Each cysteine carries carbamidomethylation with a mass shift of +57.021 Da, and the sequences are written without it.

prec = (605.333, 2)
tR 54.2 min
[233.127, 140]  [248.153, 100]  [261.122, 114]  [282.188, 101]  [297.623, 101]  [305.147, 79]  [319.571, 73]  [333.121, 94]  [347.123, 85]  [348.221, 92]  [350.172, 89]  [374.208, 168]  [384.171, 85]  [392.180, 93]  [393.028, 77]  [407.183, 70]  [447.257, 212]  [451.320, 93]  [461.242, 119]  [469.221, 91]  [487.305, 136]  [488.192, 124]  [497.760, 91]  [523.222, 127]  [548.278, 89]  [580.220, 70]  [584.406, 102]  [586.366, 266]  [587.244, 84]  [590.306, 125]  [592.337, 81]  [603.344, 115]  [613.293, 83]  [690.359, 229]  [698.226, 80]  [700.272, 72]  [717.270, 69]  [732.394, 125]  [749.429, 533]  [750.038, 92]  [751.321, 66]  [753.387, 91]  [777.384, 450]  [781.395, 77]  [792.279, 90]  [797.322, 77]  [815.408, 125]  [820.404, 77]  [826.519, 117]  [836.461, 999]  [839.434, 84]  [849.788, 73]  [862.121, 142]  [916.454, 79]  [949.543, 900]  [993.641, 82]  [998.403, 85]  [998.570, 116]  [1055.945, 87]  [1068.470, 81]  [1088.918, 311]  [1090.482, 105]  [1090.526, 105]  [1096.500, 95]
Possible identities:
1. [Delta:H(2)C(2)]-YALSYVQIAR - probable
Calculated mass: 1208.6554 Da | Matched intensity: 37% | Bonds covered: 4 of 9 | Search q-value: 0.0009 | Order taken from the database: Y1-A2, V6-R10
Ions assigned: y7 at 836.46 | y8 at 949.54 | y6 at 749.43 | y5 at 586.37 | b3 at 374.21 | a2 at 233.13 | y6-17 at 732.39 | b4 at 461.24 | b2 at 261.12 | int. SYV at 350.17

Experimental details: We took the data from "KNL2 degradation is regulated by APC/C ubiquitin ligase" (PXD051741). The sample comes from Arabidopsis thaliana. Conditions of this sample: extract: IgG bead affinity purification, in-gel tryptic digest. Peptides were produced with trypsin as the protease. The measurements were made on maXis.